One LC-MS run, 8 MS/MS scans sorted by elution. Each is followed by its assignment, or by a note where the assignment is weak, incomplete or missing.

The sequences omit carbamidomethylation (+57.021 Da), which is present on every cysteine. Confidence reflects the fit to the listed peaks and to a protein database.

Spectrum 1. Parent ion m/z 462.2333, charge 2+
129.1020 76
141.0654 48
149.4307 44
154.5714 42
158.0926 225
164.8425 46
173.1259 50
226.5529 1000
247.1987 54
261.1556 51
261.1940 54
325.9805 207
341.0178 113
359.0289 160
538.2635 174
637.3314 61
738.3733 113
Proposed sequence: NATVYNNK, firm
Precursor neutral mass: 922.452 Da
Marked peaks: 129.1020 (y1-H2O); 158.0926 (a2); 261.1556 (y2); 538.2635 (y4); 637.3314 (y5); 738.3733 (y6)

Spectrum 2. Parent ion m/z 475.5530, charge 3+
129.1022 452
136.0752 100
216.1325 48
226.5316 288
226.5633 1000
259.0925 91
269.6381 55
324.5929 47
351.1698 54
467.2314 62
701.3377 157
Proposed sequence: SKEEYSPHERY, good
Precursor neutral mass: 1423.637 Da
Marked peaks: 136.0752 (immonium Y); 216.1325 (b2); 351.1698 (y5^2); 467.2314 (y3); 701.3377 (y5)

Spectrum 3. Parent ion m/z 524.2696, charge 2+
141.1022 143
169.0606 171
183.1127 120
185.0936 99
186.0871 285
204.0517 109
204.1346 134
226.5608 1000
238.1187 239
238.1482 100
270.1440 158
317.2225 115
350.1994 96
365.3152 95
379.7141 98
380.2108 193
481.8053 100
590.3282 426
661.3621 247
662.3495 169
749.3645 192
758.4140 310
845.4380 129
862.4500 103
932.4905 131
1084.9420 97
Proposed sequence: ANLSETDLGK, good
Precursor neutral mass: 1046.525 Da
Marked peaks: 169.0606 (b2-NH3); 186.0871 (b2); 204.1346 (y2); 317.2225 (y3); 749.3645 (y7); 845.4380 (y8-NH3); 862.4500 (y8)

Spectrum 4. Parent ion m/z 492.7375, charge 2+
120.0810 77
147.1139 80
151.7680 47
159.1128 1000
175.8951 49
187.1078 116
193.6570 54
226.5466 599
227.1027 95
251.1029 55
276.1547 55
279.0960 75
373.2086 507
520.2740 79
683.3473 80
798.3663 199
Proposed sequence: SVDYFPEK, firm
Precursor neutral mass: 983.460 Da
Marked peaks: 120.0810 (immonium F); 147.1139 (y1); 159.1128 (a2); 187.1078 (b2); 227.1027 (internal-PE); 251.1029 (internal-DY-CO); 276.1547 (y2); 279.0960 (internal-DY); 373.2086 (y3); 520.2740 (y4); 683.3473 (y5); 798.3663 (y6)

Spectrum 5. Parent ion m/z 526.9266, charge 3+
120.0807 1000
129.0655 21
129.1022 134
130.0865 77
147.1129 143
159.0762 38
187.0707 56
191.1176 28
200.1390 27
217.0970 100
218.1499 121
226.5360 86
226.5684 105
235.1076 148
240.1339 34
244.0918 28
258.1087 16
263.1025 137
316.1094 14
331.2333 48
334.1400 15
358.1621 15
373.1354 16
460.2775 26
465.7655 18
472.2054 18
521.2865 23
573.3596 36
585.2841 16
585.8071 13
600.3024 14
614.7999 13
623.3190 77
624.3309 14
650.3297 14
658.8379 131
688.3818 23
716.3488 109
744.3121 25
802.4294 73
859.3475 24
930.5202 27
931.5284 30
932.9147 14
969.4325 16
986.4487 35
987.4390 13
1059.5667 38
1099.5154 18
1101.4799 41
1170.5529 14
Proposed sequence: FDAGEEKNDLELAK, firm
Precursor neutral mass: 1577.758 Da
Marked peaks: 120.0807 (immonium F); 129.0655 (internal-AG); 129.1022 (y1-H2O); 130.0865 (y1-NH3); 147.1129 (y1); 159.0762 (internal-DA-CO); 187.0707 (internal-DA); 200.1390 (y2-H2O); 218.1499 (y2); 235.1076 (a2); 244.0918 (internal-DAG); 258.1087 (internal-AGE); 263.1025 (b2); 331.2333 (y3); 334.1400 (b3); 358.1621 (internal-DLE); 373.1354 (internal-DAGE); 460.2775 (y4); 465.7655 (y8^2); 472.2054 (internal-NDLE); 521.2865 (y9-H2O^2); 573.3596 (y5); 585.8071 (y10-H2O^2); 614.7999 (y11-NH3^2); 623.3190 (y11^2); 650.3297 (y12-NH3^2); 658.8379 (y12^2); 688.3818 (y6); 716.3488 (y13^2); 802.4294 (y7); 930.5202 (y8); 931.5284 (y8 M+1); 1059.5667 (y9); 1101.4799 (b10-H2O)

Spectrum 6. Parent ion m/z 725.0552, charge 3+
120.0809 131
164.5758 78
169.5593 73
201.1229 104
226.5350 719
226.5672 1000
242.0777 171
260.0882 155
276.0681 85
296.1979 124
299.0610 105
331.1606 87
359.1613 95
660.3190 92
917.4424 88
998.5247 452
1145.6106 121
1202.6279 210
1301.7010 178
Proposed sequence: GSDVLTVTVVGFPLGATSTHSK, good
Precursor neutral mass: 2172.144 Da
Marked peaks: 120.0809 (immonium F); 242.0777 (b3-H2O); 260.0882 (b3); 359.1613 (b4); 660.3190 (y6); 998.5247 (y10); 1145.6106 (y11); 1202.6279 (y12); 1301.7010 (y13)

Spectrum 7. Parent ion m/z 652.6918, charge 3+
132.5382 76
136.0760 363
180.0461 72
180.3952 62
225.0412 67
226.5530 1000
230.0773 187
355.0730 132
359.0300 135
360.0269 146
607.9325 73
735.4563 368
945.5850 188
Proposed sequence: NDIGTALYYPLPLHLQK, tentative
Precursor neutral mass: 1955.054 Da
Marked peaks: 136.0760 (immonium Y); 230.0773 (b2); 735.4563 (y6); 945.5850 (y8)

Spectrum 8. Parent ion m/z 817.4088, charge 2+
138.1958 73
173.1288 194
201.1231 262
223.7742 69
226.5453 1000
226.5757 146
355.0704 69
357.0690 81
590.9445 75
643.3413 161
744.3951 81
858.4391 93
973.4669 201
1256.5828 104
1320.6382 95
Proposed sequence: SILSLM[Oxidation]DNTPEEIR, good
Precursor neutral mass: 1632.803 Da
Marked peaks: 173.1288 (a2); 201.1231 (b2); 643.3413 (y5); 744.3951 (y6); 858.4391 (y7); 973.4669 (y8)

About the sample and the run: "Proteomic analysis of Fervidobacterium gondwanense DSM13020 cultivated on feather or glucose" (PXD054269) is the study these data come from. The sample was prepared from Fervidobacterium gondwanense DSM 13020. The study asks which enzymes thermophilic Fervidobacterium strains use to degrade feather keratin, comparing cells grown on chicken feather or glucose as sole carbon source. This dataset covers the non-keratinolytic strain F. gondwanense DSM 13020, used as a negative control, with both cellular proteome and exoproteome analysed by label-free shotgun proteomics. Conditions of this sample: strain: DSM 13020; genome: CP126501. Enzyme used for proteolysis: trypsin. The peptides were measured on Orbitrap Exploris 480.